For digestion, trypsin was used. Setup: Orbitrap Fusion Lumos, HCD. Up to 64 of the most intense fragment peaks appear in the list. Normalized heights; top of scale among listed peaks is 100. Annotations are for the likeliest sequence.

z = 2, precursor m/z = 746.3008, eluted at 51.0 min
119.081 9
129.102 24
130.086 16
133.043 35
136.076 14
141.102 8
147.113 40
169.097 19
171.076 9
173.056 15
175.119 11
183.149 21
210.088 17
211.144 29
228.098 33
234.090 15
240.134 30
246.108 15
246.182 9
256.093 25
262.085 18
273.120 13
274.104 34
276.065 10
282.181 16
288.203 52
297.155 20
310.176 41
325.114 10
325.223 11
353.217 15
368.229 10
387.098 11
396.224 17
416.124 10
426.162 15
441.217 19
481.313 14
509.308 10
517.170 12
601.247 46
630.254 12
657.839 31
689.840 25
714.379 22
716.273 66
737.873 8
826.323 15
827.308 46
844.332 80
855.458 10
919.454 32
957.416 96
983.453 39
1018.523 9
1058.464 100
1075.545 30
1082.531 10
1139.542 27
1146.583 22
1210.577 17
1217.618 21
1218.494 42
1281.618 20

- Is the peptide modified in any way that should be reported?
  Yes. Mods: carbamidomethylation on C4 and carbamidomethylation on C9.

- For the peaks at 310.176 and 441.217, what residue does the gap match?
  The gap equals 131.041 and corresponds to methionine (M), which has a residue mass of 131.040.

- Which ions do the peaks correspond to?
  y1 +K: 147.113
y2 +Y: 310.176
y3 +M: 441.217
y4 +C[Carbamidomethyl]: 601.247
y5 +D: 716.273
y6 +Q: 844.332
y7 +L: 957.416
y8 +T: 1058.464
y9 +C[Carbamidomethyl]: 1218.494
b2 +DG: 173.056
b3 +T: 274.104
y1-H2O: 129.102
y1-NH3: 130.086
y6-H2O: 826.323
y6-NH3: 827.308
b3-H2O: 256.093
b4-H2O: 416.124
b5-H2O: 517.170
b6-H2O: 630.254
a3: 246.108
internal TC[Carbamidomethyl]-CO: 234.090
internal TC[Carbamidomethyl]: 262.085
internal DC[Carbamidomethyl]: 276.065
Imm-C(cam): 133.043
Imm-Y: 136.076

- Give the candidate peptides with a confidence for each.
  DGTC[Carbamidomethyl]TLQDC[Carbamidomethyl]MYK, probability 99%

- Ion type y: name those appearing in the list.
  y1, y2, y3, y4, y5, y6, y7, y8 and y9.